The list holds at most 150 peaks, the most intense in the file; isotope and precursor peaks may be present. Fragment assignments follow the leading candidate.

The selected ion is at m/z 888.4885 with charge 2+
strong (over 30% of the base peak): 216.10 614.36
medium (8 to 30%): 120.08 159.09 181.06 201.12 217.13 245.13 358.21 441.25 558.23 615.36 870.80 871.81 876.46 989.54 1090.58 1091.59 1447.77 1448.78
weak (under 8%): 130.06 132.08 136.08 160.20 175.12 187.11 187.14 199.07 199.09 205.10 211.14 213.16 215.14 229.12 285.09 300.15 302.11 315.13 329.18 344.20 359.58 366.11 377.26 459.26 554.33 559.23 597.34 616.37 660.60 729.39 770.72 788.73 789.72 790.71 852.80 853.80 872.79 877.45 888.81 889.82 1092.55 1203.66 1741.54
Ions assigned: 175.12 is y1 +R | 614.36 is y6 | 729.39 is y7 +D | 876.46 is y8 +F | 989.54 is y9 +I | 1090.58 is y10 +T | 1203.66 is y11 +L | 216.10 is b2 +SQ | 329.18 is b3 +L | 597.34 is y6-NH3 | 199.07 is b2-NH3 | 187.14 is LT-CO internal | 201.12 is SL internal | 211.14 is LP internal | 215.14 is LT internal | 217.13 is PF-CO internal | 245.13 is PF internal | 358.21 is LPF internal | 459.26 is PFLT internal | 120.08 is F immonium | 615.36 is y6 isotope | 616.37 is y6 2nd isotope | 877.45 is y8 isotope | 1091.59 is y10 isotope
Candidate: SQLPFLTIFDPASLAR (99%)
Precursor error: +0.4 ppm | Backbone bonds with an ion: 9 of 15 | Protein: Alpha-1,2-mannosidase family protein, putative (AFUA_1G10790, Q4WT26) | Precursor neutral mass: 1774.962 Da

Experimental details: Sample details: material: conidial surface peptides (trypsin shaving); medium: potato dextrose agar. Protein cleavage by trypsin. Instrument: Q Exactive HF.